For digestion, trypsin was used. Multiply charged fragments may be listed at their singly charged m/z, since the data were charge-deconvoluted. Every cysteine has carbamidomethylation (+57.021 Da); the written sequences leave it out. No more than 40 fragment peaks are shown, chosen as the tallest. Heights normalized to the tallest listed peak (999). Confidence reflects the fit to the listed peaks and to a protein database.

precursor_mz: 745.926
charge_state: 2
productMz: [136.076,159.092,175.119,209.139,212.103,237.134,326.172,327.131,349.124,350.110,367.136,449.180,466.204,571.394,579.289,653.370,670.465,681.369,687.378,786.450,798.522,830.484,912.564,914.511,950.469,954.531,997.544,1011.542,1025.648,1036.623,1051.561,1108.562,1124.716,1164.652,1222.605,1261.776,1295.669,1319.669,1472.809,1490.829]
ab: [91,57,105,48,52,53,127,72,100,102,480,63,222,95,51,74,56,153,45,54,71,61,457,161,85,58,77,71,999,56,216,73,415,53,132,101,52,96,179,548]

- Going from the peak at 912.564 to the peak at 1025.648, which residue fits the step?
  The residue matching the gap of 113.084 is leucine or isoleucine (L/I), residue mass 113.084.

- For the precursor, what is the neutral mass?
  First m/z − 1.00728, then × 2: 1489.837 Da.

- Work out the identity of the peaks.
  m/z 175.119: y(1) +R
m/z 571.394: y(5)
m/z 670.465: y(6) +V
m/z 798.522: y(7) +Q
m/z 912.564: y(8) +N
m/z 1025.648: y(9) +I
m/z 1124.716: y(10) +V
m/z 1261.776: y(11) +H
m/z 367.136: b(3) +DNH
m/z 466.204: b(4) +V
m/z 579.289: b(5) +I
m/z 349.124: b(3)-H2O
m/z 350.110: b(3)-NH3
m/z 449.180: b(4)-NH3
m/z 209.139: int HV-CO
m/z 237.134: int HV

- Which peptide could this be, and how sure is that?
  DNHVINQVGILLR [99%]

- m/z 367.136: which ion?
  That's b(3) at m/z 367.136, in other words the first 3 residues (DNH), charge 1+.